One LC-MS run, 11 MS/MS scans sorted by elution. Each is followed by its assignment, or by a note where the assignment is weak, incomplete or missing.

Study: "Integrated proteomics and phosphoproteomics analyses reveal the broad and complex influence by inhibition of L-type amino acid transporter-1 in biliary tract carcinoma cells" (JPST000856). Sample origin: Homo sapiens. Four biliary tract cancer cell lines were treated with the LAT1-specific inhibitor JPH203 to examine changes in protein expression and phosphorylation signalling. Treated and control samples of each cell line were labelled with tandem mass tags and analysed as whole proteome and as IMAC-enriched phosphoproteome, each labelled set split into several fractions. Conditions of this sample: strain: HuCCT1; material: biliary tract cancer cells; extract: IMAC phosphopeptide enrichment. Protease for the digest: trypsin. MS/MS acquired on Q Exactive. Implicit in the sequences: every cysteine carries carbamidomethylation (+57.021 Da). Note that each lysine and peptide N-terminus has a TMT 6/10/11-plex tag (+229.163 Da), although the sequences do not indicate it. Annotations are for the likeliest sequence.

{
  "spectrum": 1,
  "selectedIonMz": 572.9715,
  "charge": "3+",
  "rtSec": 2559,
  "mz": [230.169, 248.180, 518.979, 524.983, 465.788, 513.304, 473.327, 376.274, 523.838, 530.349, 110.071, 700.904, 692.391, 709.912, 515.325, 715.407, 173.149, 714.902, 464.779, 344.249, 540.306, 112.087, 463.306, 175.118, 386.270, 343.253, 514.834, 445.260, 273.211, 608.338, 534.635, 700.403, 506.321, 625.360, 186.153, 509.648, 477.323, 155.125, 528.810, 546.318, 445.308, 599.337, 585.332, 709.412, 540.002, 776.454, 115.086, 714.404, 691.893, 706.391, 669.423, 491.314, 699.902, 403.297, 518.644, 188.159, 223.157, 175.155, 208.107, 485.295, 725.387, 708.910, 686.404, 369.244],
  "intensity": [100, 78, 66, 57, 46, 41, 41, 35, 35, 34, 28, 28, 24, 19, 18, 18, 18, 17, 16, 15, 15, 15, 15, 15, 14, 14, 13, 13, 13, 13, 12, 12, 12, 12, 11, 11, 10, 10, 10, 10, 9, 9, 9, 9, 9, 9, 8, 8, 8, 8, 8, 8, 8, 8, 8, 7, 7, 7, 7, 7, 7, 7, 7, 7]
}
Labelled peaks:
- 376.274: y1 +K
- 473.327: y2 +P
- 530.349: y3 +G
- 465.788: y6(2+) +PFR
- 386.270: b1 +R
- 669.423: y4-NH3
- 445.308: a2
- 540.306: prec-H3PO4(3+)
- 112.087: R-NH3 immonium
- 230.169: cleaved tag
Possible peptides: {"RSM(+15.99)S(+79.97)PFRGPK": 0.55, "RS(+79.97)M(+15.99)SPFRGPK": 0.40}
Neutral mass: 1715.893 Da

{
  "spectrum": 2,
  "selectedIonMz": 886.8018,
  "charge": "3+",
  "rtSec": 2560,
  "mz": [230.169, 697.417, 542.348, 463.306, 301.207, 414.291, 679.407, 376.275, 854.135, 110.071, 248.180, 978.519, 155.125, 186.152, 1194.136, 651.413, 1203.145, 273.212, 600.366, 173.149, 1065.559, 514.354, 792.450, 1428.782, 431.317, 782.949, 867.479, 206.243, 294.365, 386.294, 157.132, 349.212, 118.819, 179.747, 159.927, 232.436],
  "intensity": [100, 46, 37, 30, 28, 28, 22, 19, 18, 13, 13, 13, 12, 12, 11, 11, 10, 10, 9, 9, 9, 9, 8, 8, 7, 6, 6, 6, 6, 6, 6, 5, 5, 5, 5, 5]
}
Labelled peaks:
- 376.275: y1 +K
- 463.306: y2 +S
- 600.366: y3 +H
- 697.417: y4 +P
- 349.212: y4(2+)
- 301.207: b1 +A
- 414.291: b2 +L
- 542.348: b3 +Q
- 679.407: b4 +H
- 782.949: y10-H2O(2+)
- 978.519: b7-H3PO4
- 273.212: a1
- 386.294: a2
- 514.354: a3
- 651.413: a4
- 854.135: prec-H3PO4(3+)
- 110.071: H immonium
- 230.169: cleaved tag
Possible peptides: {"ALQHTES(+79.97)PSETNKPHSK": 0.35, "ALQHTESPS(+79.97)ETNKPHSK": 0.35, "ALQHTESPSET(+79.97)NKPHSK": 0.25, "ALQHT(+79.97)ESPSETNKPHSK": 0.05}
Neutral mass: 2657.384 Da

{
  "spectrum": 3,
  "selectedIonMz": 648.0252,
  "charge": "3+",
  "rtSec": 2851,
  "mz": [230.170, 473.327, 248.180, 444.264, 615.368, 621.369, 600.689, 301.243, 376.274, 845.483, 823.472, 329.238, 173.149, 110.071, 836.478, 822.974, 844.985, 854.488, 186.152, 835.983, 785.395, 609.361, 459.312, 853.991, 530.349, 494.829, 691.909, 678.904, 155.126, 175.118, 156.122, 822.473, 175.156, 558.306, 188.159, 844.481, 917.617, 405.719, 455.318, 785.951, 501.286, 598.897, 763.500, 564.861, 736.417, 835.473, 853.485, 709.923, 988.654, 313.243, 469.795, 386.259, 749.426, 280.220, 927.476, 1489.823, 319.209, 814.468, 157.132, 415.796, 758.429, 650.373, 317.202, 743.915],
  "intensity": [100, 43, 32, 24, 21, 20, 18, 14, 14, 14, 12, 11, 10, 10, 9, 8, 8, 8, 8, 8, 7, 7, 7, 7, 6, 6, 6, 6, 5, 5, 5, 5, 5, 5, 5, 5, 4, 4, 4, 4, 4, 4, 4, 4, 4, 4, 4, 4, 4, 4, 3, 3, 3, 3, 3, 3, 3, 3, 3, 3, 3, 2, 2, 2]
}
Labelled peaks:
- 376.274: y1 +K
- 473.327: y2 +P
- 415.796: y3(2+) +K
- 917.617: y4 +S
- 459.312: y4(2+)
- 988.654: y5 +A
- 494.829: y5(2+)
- 530.349: y6(2+) +A
- 329.238: b1 +V
- 444.264: b2 +D
- 501.286: b3 +G
- 558.306: b4 +G
- 455.318: y2-H2O
- 564.861: y7-H3PO4(2+)
- 758.429: y12-H3PO4(2+)
- 785.395: b7-H3PO4
- 927.476: b9-H3PO4
- 301.243: a1
- 615.368: prec-H3PO4(3+)
- 230.170: cleaved tag
Possible peptides: {"VDGGGTS(+79.97)AASKPK": 0.90, "VDGGGT(+79.97)SAASKPK": 0.10}
Modified residues: phosphorylation on S7; Formula: C72[13C]12H144N18[15N]3O28P; Neutral mass: 1941.054 Da; Order not fixed by the main ion series: G5-S7

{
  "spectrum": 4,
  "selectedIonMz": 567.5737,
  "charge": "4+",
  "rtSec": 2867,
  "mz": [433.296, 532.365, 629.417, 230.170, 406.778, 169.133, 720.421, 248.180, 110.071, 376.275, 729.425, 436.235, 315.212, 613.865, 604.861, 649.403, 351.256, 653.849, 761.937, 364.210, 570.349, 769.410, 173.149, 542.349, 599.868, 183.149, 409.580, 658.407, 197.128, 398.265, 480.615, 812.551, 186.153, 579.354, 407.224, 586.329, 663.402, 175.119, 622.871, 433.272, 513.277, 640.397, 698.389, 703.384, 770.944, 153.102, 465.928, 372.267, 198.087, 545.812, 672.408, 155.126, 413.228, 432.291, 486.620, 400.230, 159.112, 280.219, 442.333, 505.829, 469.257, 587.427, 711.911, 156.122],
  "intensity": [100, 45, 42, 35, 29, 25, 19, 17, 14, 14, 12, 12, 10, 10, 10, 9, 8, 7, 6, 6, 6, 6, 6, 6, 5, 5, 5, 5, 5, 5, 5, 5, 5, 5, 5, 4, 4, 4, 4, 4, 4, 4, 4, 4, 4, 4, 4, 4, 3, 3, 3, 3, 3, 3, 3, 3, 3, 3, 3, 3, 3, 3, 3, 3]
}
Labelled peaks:
- 376.275: y1 +K
- 433.296: y2 +G
- 532.365: y3 +V
- 629.417: y4 +P
- 315.212: y4(2+)
- 587.427: b1 +K
- 372.267: b2(2+) +R
- 413.228: b6(3+)
- 769.410: b9(2+) +SVN
- 513.277: b9(3+)
- 812.551: b3-H3PO4
- 406.778: b3-H3PO4(2+)
- 505.829: b5-H3PO4(2+)
- 545.812: b5-H2O(2+)
- 570.349: b6-H3PO4(2+)
- 613.865: b7-H3PO4(2+)
- 653.849: b7-H2O(2+)
- 663.402: b8-H3PO4(2+)
- 703.384: b8-H2O(2+)
- 720.421: b9-H3PO4(2+)
- 770.944: b10-H3PO4(2+)
- 169.133: internal-PV-CO
- 197.128: internal-PV
- 230.170: cleaved tag
Possible peptides: {"KRS(+79.97)PTESVNTPVGK": 0.98}
Modified residues: phosphorylation on S3; Formula: C87[13C]12H171N23[15N]3O31P; Neutral mass: 2266.266 Da; Order not fixed by the main ion series: S3-E6, S7-N9

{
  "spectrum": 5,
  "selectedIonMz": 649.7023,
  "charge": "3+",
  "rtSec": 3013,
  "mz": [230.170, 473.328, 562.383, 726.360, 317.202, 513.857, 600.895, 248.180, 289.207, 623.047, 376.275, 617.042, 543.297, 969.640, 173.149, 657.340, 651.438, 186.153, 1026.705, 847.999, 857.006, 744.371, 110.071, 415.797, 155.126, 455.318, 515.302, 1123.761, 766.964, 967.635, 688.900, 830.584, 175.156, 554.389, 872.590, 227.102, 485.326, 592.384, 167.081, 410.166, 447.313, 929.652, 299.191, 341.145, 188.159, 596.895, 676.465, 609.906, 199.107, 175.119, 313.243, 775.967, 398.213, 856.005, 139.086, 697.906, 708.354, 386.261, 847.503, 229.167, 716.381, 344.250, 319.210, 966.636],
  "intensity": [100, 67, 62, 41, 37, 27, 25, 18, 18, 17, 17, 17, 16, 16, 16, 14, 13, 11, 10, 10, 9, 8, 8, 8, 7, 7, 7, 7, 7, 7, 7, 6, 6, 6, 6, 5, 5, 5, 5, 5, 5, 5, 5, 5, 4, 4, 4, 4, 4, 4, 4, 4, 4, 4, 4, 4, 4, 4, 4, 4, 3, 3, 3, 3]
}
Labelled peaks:
- 376.275: y1 +K
- 473.328: y2 +P
- 830.584: y3 +K
- 415.797: y3(2+)
- 929.652: y4 +V
- 1026.705: y5 +P
- 513.857: y5(2+)
- 1123.761: y6 +P
- 562.383: y6(2+)
- 317.202: b1 +S
- 543.297: b3 +PE
- 657.340: b4 +N
- 455.318: y2-H2O
- 596.895: y7-H3PO4(2+)
- 766.964: y10-H3PO4(2+)
- 726.360: b5-H3PO4
- 688.900: b9-H3PO4(2+)
- 289.207: a1
- 386.261: a2
- 515.302: a3
- 617.042: prec-H3PO4(3+)
- 199.107: internal-PE-CO
- 227.102: internal-PE
- 341.145: internal-PEN
- 554.389: internal-PVK
- 651.438: internal-PPVK
- 230.170: cleaved tag
Possible peptides: {"SPENS(+79.97)PPVKPK": 0.99}
Modified residues: phosphorylation on S5; Formula: C76[13C]12H147N17[15N]3O26P; Neutral mass: 1946.085 Da; Order not fixed by the main ion series: P2-E3

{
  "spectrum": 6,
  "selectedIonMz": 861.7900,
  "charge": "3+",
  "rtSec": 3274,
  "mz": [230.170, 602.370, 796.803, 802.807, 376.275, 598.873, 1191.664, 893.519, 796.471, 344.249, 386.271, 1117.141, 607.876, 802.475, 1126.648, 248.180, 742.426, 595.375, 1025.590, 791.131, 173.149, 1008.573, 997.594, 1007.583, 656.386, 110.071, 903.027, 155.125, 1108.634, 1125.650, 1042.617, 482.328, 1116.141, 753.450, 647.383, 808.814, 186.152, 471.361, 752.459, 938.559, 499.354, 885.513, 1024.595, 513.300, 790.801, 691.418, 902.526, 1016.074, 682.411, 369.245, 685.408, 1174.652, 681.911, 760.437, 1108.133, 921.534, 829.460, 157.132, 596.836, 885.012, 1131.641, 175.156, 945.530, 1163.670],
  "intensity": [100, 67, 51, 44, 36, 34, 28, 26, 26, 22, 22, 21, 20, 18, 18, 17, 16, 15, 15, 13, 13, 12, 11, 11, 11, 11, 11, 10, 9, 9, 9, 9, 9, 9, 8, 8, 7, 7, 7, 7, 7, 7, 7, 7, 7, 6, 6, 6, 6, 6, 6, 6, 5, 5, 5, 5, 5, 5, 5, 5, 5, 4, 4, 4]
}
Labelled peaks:
- 376.275: y1 +K
- 602.370: y3 +PE
- 386.271: b1 +R
- 499.354: b2 +L
- 938.559: b7
- 1025.590: b8 +S
- 513.300: b8(2+)
- 685.408: y4-H3PO4
- 742.426: y5-H3PO4
- 598.873: y7-H3PO4(2+)
- 482.328: b2-NH3
- 752.459: b5-H2O
- 753.450: b5-NH3
- 921.534: b7-NH3
- 1007.583: b8-H2O
- 1008.573: b8-NH3
- 1191.664: b10-H3PO4
- 471.361: a2
- 997.594: a8
- 230.170: cleaved tag
Possible peptides: {"RLPSSPASPS(+79.97)PKGT(+79.97)PEK": 0.99}
Modified residues: phosphorylation on S10 and phosphorylation on T14; Formula: C99[13C]12H188N25[15N]3O37P2; Neutral mass: 2582.348 Da; Order not fixed by the main ion series: P3-A7, P9-T14, P15-E16

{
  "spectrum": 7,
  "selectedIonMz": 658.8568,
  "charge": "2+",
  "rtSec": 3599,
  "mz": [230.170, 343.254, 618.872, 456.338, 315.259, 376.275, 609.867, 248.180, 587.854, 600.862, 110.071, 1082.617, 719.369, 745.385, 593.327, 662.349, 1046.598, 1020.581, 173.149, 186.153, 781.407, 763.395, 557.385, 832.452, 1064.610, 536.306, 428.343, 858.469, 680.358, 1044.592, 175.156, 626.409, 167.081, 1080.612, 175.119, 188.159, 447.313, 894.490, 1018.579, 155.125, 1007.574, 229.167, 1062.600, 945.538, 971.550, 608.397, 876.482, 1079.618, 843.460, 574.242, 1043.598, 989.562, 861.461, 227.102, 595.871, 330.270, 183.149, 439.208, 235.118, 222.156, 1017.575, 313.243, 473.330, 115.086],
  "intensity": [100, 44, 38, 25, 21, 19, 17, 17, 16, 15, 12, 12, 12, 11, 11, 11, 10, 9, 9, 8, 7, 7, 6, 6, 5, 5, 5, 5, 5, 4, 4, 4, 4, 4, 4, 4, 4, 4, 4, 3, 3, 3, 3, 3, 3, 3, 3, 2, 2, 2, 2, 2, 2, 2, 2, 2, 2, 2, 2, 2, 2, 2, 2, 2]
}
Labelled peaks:
- 376.275: y1 +K
- 536.306: y2 +C
- 593.327: y3 +G
- 343.254: b1 +L
- 456.338: b2 +I
- 557.385: b3 +T
- 781.407: b5 +S(+79.97)G
- 662.349: y4-H3PO4
- 876.482: y6-H3PO4
- 626.409: b4-H3PO4
- 763.395: b5-H2O
- 843.460: b6-H3PO4
- 315.259: a1
- 428.343: a2
- 609.867: prec-H3PO4(2+)
- 230.170: cleaved tag
Possible peptides: {"LITS(+79.97)GCK": 0.85, "LIT(+79.97)SGCK": 0.10}
Modified residues: phosphorylation on S4; Formula: C48[13C]8H100N11[15N]2O18PS; Neutral mass: 1315.699 Da; Order not fixed by the main ion series: none

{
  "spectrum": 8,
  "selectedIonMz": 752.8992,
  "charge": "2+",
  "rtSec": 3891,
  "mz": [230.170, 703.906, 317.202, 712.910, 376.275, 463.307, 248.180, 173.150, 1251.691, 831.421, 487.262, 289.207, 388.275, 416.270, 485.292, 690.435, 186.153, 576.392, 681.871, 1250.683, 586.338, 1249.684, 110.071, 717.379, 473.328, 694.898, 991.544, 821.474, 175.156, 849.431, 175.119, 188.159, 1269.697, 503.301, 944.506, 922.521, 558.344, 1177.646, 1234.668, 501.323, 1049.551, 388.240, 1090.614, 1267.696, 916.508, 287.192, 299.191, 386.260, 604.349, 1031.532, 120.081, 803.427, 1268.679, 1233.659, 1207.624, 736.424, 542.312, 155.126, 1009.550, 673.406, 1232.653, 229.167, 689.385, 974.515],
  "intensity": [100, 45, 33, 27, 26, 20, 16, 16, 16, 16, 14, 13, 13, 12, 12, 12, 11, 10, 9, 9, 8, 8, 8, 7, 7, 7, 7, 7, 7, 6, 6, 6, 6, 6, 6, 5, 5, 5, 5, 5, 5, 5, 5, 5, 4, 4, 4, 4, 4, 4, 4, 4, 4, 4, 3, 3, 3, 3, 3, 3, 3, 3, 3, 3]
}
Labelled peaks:
- 376.275: y1 +K
- 463.307: y2 +S
- 576.392: y3 +L
- 690.435: y4 +N
- 821.474: y5 +M
- 922.521: y6 +T
- 317.202: b1 +S
- 416.270: b2 +V
- 673.406: y4-NH3
- 991.544: y7-H3PO4
- 1090.614: y8-H3PO4
- 485.292: b3-H3PO4
- 586.338: b4-H3PO4
- 717.379: b5-H3PO4
- 831.421: b6-H3PO4
- 944.506: b7-H3PO4
- 1031.532: b8-H3PO4
- 289.207: a1
- 388.275: a2
- 703.906: prec-H3PO4(2+)
- 230.170: cleaved tag
Possible peptides: {"SVS(+79.97)TMNLSK": 0.65, "SVST(+79.97)MNLSK": 0.35}
Neutral mass: 1503.784 Da

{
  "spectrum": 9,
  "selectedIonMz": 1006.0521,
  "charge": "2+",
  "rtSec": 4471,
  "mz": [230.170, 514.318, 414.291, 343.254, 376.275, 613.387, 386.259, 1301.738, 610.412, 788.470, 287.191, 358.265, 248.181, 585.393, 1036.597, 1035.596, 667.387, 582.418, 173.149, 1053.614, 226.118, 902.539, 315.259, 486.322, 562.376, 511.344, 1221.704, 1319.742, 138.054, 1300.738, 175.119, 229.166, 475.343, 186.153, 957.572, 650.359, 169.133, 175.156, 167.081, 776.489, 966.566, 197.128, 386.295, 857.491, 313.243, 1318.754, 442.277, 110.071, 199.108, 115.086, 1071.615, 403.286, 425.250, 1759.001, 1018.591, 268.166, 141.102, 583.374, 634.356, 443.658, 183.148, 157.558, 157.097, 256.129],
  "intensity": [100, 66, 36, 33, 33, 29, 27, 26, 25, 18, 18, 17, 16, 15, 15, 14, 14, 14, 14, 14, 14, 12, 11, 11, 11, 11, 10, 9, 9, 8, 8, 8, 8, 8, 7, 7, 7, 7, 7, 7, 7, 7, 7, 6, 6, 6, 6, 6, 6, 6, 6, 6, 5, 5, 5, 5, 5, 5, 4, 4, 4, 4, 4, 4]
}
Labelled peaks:
- 175.119: y1 +R
- 442.277: y4 +PVA
- 667.387: y6 +PQ
- 1035.596: y10
- 287.191: b1 +G
- 386.259: b2 +V
- 514.318: b3 +Q
- 613.387: b4 +V
- 425.250: y4-NH3
- 650.359: y6-NH3
- 1300.738: y13-H3PO4
- 358.265: a2
- 486.322: a3
- 585.393: a4
- 256.129: internal-PGT
- 268.166: internal-PVA
- 230.170: cleaved tag
- 1036.597: y10+i
Possible peptides: {"GVQVPVS(+79.97)PGTIPQPVAR": 0.99}
Modified residues: phosphorylation on S7; Formula: C84[13C]4H149N23[15N]O27P; Neutral mass: 2010.090 Da; Order not fixed by the main ion series: P5-S7, P8-I11, P12-Q13, P14-A16

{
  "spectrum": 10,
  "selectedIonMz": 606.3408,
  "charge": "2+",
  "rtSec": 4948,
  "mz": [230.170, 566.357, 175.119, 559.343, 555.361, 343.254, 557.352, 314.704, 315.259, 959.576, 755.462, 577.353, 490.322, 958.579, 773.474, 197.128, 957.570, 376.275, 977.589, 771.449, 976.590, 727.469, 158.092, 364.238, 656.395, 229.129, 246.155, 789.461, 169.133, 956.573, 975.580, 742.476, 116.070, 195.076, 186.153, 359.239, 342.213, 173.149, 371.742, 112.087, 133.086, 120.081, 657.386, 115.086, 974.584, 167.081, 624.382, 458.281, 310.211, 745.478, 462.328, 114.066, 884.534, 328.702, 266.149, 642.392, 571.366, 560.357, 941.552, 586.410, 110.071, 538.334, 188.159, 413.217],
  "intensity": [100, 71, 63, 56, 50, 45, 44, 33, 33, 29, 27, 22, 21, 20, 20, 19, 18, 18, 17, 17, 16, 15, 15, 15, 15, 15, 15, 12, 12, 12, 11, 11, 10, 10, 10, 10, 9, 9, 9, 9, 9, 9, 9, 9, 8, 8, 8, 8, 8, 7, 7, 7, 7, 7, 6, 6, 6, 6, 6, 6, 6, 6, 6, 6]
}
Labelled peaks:
- 175.119: y1 +R
- 246.155: y2 +A
- 359.239: y3 +I
- 555.361: y5 +PV
- 343.254: b1 +L
- 490.322: b2 +F
- 158.092: y1-NH3
- 229.129: y2-NH3
- 342.213: y3-NH3
- 538.334: y5-NH3
- 624.382: y6-H3PO4
- 771.449: y7-H3PO4
- 559.343: b3-H3PO4
- 656.395: b4-H3PO4
- 755.462: b5-H3PO4
- 315.259: a1
- 462.328: a2
- 557.352: prec-H3PO4(2+)
- 169.133: internal-PV-CO
- 197.128: internal-PV
- 310.211: internal-PVI
- 112.087: R-NH3 immonium
- 120.081: F immonium
- 230.170: cleaved tag
Possible peptides: {"LFS(+79.97)PVIAR": 0.99}
Modified residues: phosphorylation on S3; Formula: C51[13C]4H92N12[15N]O15P; Neutral mass: 1210.667 Da; Order not fixed by the main ion series: P4-V5

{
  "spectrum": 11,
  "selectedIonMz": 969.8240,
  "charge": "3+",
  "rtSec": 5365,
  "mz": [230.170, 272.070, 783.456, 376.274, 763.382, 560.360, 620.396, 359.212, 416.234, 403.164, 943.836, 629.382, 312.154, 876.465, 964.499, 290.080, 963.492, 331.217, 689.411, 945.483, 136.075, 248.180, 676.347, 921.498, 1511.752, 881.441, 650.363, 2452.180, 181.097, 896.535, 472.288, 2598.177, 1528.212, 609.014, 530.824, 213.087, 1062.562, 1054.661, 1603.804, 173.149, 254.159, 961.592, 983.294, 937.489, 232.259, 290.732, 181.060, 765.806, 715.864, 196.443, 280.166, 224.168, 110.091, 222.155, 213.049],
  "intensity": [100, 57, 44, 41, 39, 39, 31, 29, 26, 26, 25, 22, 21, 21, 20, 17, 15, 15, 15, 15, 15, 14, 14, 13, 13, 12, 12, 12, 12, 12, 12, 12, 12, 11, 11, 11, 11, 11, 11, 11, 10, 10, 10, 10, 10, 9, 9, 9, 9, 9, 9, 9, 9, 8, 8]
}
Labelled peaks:
- 376.274: y1 +K
- 620.396: y3 +PF
- 359.212: b1 +E
- 416.234: b2 +G
- 676.347: b4 +PY
- 763.382: b5 +S
- 876.465: b6 +I
- 963.492: b7 +S
- 1062.562: b8 +V
- 689.411: y4-H3PO4
- 650.363: y9-H3PO4(2+)
- 945.483: b7-H2O
- 331.217: a1
- 136.075: Y immonium
- 230.170: cleaved tag
Possible peptides: {"EGPYSISVLYGDEEVPRS(+79.97)PFK": 0.98}
Modified residues: phosphorylation on S18; Formula: C124[13C]8H202N27[15N]2O42P; Neutral mass: 2906.450 Da; Order not fixed by the main ion series: P3-Y4, L9-S18, P19-F20